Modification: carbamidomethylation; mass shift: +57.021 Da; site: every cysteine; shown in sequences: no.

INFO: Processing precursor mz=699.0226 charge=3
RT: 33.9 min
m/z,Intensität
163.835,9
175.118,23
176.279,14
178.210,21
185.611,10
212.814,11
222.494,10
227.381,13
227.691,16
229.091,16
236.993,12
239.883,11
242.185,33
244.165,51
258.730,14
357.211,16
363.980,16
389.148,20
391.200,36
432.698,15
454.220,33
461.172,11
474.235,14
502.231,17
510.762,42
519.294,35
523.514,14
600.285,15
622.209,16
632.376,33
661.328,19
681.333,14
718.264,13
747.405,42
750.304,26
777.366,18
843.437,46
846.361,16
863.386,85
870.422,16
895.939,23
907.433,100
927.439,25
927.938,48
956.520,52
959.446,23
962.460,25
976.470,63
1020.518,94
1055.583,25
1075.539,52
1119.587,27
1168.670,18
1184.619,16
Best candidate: IKNNDYDLVLCDIKM(ox)PK [99%]
Modifications: oxidation on M15
Intensity explained: 73%
Bonds covered: 12 of 16
Protein match: Two component, sigma54 specific, transcriptional regulator, Fis family (Fjoh_5047, A5F9S0)
Protein positions: 43-59
Taxon: Flavobacterium johnsoniae
Neutral mass: 2094.046 Da
Order not shown by the fragments: N4-D7, P16-K17
Fragment assignments: internal NN (229.091) | b2 (242.185) | y2 (244.165) | internal DIK (357.211) | internal LCD (389.148) | y3 (391.200) | y7++ (454.220) | internal LCDI (502.231) | y8++ (510.762) | y4 (519.294) | y5 (632.376) | y16+++ (661.328) | y6 (747.405) | y7-CH4SO (843.437) | b7-NH3 (846.361) | b7 (863.386) | y14++ (870.422) | y7 (907.433) | y15++ (927.439) | y15++ isotope (927.938) | y8-CH4SO (956.520) | b8-NH3 (959.446) | b8 (976.470) | y8 (1020.518) | y9-CH4SO (1055.583) | b9 (1075.539) | y9 (1119.587) | y10-CH4SO (1168.670)

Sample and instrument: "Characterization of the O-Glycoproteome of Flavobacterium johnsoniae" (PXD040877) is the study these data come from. Sample: Flavobacterium johnsoniae UW101. Sample details: strain: UW101; extract: SDS-PAGE gel bands, trypsin digest. Protein digestion was performed with trypsin. Measurements were performed with Orbitrap Fusion Lumos as the instrument.